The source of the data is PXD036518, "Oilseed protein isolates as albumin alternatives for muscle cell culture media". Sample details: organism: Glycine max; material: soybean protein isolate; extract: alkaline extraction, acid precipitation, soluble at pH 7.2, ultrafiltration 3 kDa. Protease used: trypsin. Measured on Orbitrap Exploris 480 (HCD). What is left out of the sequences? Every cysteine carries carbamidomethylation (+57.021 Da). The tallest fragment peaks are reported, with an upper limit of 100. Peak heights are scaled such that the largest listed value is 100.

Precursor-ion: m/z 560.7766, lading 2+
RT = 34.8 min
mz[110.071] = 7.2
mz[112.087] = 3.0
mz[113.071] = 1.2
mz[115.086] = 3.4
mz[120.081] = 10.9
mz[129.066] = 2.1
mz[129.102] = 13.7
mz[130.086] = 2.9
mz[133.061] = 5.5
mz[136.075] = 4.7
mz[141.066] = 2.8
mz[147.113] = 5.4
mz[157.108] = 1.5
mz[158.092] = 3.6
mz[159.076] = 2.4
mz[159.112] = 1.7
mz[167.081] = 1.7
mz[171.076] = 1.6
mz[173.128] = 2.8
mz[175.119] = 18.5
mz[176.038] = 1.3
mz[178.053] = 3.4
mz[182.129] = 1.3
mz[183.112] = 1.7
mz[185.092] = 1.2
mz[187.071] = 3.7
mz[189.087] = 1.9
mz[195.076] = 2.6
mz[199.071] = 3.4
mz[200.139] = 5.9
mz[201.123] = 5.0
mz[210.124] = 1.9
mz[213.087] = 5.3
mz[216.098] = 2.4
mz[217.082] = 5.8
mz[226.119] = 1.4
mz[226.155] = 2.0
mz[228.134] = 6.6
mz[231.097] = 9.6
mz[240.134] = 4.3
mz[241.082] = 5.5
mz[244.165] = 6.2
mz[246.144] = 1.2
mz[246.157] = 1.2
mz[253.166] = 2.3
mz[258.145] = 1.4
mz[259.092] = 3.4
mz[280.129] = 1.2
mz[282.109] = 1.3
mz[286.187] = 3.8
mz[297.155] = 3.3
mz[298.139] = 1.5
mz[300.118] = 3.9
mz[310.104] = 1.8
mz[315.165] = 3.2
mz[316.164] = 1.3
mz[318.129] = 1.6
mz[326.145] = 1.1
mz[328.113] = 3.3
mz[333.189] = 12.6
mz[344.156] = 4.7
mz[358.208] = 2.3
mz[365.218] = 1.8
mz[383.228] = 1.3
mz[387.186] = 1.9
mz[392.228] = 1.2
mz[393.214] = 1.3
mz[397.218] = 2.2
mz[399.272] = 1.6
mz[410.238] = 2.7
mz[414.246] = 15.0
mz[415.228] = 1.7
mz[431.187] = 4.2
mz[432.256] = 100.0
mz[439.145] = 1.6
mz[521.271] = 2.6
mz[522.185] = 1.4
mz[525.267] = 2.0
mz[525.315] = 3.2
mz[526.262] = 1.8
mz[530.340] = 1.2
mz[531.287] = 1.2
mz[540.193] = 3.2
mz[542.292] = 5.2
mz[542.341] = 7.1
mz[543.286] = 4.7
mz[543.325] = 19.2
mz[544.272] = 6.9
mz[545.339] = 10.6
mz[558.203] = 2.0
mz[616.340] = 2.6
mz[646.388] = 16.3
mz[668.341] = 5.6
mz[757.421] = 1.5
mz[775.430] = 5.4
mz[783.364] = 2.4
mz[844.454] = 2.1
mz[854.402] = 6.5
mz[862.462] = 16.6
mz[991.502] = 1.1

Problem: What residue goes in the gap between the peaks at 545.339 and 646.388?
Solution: Delta = 101.049; match: threonine (T) (residue mass 101.048).

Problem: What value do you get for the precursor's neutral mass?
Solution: Subtract 1.00728 from the m/z and multiply the result by 2: 1119.539 Da.

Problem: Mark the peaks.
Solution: y4 432.256; y1 175.119; y8 862.462; y6 646.388; y4-18 414.246; y3 333.189; y5 545.339; a2 231.097; internal-ES 217.082; b2-18 241.082; y7 775.430; internal-VSA-18 240.134; y1-17 158.092; internal-ES-18 199.071; b2 259.092; b3-18 328.113; imm. R-17 112.087; internal-SA-18 141.066; internal-SA 159.076; y8-18 844.454; b5-18 558.203; internal-ES-28 189.087; y4-17 415.228; a3 318.129; y1-18 157.108; y7-18 757.421; internal-VSA 258.145; y3-17 316.164; y2 246.157; y9 991.502

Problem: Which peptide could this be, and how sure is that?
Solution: {"EESETLVSAR": "99%"}